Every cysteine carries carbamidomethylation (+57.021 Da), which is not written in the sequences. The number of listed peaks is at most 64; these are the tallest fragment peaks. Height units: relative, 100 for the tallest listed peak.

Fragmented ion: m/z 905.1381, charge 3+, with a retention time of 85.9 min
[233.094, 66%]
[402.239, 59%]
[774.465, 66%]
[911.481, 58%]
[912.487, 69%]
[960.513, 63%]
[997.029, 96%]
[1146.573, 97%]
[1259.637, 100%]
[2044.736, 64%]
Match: TMFNNLVTFSISVIADKDLSDQVR [90%]
Modified residues: none | Monoisotopic mass: 2712.3793 Da | Matched intensity: 65% | Bonds covered: 6 of 23 | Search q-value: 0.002 | Source protein: Importin N-terminal domain-containing protein (ASPBRDRAFT_56481, A0A1L9UGB0) | Protein positions: 261-284 | Neutral mass: 2712.392 Da
Peaks accounted for:
y11 1259.637
y10 1146.573
y18^2 997.029
b2 233.094
y8 960.513
y3 402.239

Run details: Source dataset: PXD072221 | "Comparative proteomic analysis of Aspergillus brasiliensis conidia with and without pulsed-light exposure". organism=Aspergillus brasiliensis CBS 101740. Protein cleavage by trypsin. Recorded on Q Exactive HF.